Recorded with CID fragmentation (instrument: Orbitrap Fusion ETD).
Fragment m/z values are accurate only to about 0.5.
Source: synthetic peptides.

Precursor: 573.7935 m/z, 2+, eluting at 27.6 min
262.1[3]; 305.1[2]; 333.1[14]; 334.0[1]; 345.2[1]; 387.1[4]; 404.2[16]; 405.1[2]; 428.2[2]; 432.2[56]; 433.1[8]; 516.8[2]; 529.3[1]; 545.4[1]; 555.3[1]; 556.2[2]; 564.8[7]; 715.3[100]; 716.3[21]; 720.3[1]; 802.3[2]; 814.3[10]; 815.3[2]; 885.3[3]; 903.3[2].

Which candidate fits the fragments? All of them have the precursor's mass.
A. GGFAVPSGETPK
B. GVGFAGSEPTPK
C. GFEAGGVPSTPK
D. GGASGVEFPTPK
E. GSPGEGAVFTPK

A, that is, GGFAVPSGETPK.

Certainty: confident
Ion assignments: 345.2 -> y3 | 715.3 -> y7 | 814.3 -> y8 | 516.8 -> y10^2 | 262.1 -> b3 | 333.1 -> b4 | 432.2 -> b5 | 529.3 -> b6 | 802.3 -> b9 | 305.1 -> a4 | 404.2 -> a5 | 564.8 -> parent-18^2 | 433.1 -> b5+i | 716.3 -> y7+i | 815.3 -> y8+i